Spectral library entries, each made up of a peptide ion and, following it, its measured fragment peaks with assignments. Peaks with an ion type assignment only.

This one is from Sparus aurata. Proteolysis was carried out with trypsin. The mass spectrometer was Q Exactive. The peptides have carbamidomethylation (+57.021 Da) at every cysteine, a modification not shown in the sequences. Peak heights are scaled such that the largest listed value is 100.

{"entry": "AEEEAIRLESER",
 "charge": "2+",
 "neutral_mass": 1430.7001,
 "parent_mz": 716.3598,
 "peak_mz": [1257.585, 1229.589, 1214.595, 1085.545, 1041.508, 956.506, 885.471, 772.390, 707.847, 633.315, 616.313, 551.794, 487.273, 391.191, 330.128, 201.086, 175.118, 173.091, 158.092, 112.087, 102.055],
 "abundance": [32, 14, 13, 15, 21, 14, 15, 14, 23, 14, 70, 30, 22, 32, 13, 45, 100, 35, 17, 15, 27],
 "assignment": ["b11", "a11", "y10-NH3", "y9-NH3", "b9", "y8-NH3", "y7-NH3", "y6-NH3", "p-NH3^2", "y5", "y10^2", "y9^2", "y8^2", "y3", "b3", "b2", "y1", "a2", "y1-NH3", "imm. R-NH3", "imm. E"]}
Probability: 0.99

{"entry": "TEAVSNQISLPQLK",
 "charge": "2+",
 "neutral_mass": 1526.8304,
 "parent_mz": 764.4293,
 "peak_mz": [1297.740, 1226.703, 1127.636, 1040.603, 798.505, 685.421, 598.390, 485.306, 383.193, 339.202, 302.133, 260.196, 258.144, 243.109, 231.096, 226.117, 213.086, 203.102, 201.123, 171.112, 147.112, 143.117, 130.086, 129.102],
 "abundance": [11, 9, 48, 9, 19, 38, 11, 100, 10, 11, 74, 13, 8, 9, 78, 29, 9, 28, 13, 17, 40, 24, 22, 45],
 "assignment": ["y12", "y11", "y10", "y9", "y7", "y6", "y5", "y4", "b4-H2O", "internal-LPQ", "b3", "y2", "internal-AVS", "internal-NQ", "b2", "internal-PQ", "b2-H2O", "a2", "internal-IS", "internal-AV", "y1", "internal-AV-CO", "y1-NH3", "y1-H2O"]}
Probability: 0.90

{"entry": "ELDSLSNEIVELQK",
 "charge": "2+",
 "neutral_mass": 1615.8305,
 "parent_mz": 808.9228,
 "peak_mz": [1374.705, 1172.643, 1059.560, 972.532, 870.378, 858.488, 729.446, 616.364, 517.295, 445.189, 427.179, 388.252, 358.158, 340.147, 331.122, 316.149, 298.137, 275.169, 258.143, 257.159, 244.091, 243.132, 242.148, 229.116, 225.122, 215.138, 213.158, 203.065, 201.122, 185.164, 175.070, 173.127, 147.112, 130.086, 129.101],
 "abundance": [31, 20, 92, 25, 11, 20, 24, 47, 61, 16, 45, 35, 14, 31, 18, 12, 17, 27, 34, 23, 30, 31, 16, 14, 60, 100, 13, 12, 27, 21, 13, 22, 39, 29, 46],
 "assignment": ["y12", "y10", "y9", "y8", "b8-H2O", "y7", "y6", "y5", "y4", "b4", "b4-H2O", "y3", "b3", "b3-H2O", "internal-SNE", "internal-LDS", "internal-LDS-H2O", "y2", "y2-NH3", "y2-H2O", "internal-NE", "b2", "internal-LQ", "internal-LD", "b2-H2O", "a2", "internal-IV", "internal-DS", "internal-SL", "internal-IV-CO", "internal-DS-CO", "internal-SL-CO", "y1", "y1-NH3", "y1-H2O"]}
Probability: 0.99

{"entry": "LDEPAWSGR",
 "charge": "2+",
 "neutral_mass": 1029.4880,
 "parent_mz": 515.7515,
 "peak_mz": [917.405, 802.372, 673.337, 576.286, 505.246, 358.158, 337.172, 330.164, 319.170, 245.075, 232.139, 229.117, 217.081, 201.122, 175.118, 169.096, 159.091, 141.101, 102.055, 88.039, 86.096, 84.044],
 "abundance": [9, 7, 54, 17, 15, 5, 18, 4, 20, 10, 6, 56, 13, 48, 12, 8, 8, 6, 26, 4, 100, 12],
 "assignment": ["y8", "y7", "y6", "y5", "y4", "b3", "y6^2", "a3", "y3", "internal-DE", "y2", "b2", "internal-DE-CO", "a2", "y1", "internal-PA", "imm. W", "internal-PA-CO", "imm. E", "imm. D", "imm. L/I", "imm. E-H2O"]}
Probability: 0.99